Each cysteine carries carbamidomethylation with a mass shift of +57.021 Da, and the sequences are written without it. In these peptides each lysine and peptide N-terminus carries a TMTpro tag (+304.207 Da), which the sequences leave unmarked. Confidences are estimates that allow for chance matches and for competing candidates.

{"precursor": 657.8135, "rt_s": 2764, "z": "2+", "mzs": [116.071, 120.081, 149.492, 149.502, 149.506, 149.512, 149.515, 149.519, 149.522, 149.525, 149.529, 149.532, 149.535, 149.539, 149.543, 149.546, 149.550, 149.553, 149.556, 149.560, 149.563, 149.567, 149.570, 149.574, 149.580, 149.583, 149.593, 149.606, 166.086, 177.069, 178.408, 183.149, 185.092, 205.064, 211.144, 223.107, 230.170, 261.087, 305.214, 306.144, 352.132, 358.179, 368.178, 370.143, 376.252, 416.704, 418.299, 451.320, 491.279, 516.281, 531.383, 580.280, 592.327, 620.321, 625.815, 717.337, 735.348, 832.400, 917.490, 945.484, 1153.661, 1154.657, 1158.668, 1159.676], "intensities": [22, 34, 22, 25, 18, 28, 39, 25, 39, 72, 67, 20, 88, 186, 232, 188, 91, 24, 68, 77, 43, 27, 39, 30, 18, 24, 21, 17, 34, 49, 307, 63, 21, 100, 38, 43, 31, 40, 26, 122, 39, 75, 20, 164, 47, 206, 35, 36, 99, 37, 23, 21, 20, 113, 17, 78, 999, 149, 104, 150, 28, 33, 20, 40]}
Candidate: ADEDPIM(+15.99)GF
Posterior probability: 99%
Mods: oxidation on M7 | Chemical formula: C51[13C]7H88N10[15N]2O20S | Theoretical neutral mass: 1313.6134 Da | Share of listed intensity explained: 47% | Cleavages seen: 8 of 8 | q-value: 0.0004 | From protein: Nuclear transport factor 2 (NUTF2, P61970) | Taxon: Homo sapiens | Stretches of unproven order: none
Peak labels: 166.086 = y(1), 223.107 = y(2), 370.143 = y(3), 580.280 = y(5), 376.252 = b(1), 491.279 = b(2), 620.321 = b(3), 735.348 = b(4), 832.400 = b(5), 945.484 = b(6), 306.144 = y(3)-CH4SO, 352.132 = y(3)-H2O, 516.281 = y(5)-CH4SO, 717.337 = b(4)-H2O, 592.327 = a(3), 917.490 = a(6), 625.815 = parent-CH4SO++, 358.179 = internal PIM(+15.99), 120.081 = F immonium, 305.214 = tag ion

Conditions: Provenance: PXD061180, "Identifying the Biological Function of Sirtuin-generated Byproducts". Organism(s): Homo sapiens. The sample: strain: HCT116; material: cell lysate; extract: soluble fraction after 48-58 °C heat gradient; multiplexed treatments: water control, O-acetyl-ADP-ribose, ADP-ribose, nicotinamide, NAD, AMP (1 mM each). Proteins were digested with trypsin. The instrument in this experiment was Orbitrap Fusion Lumos; ions were fragmented by HCD.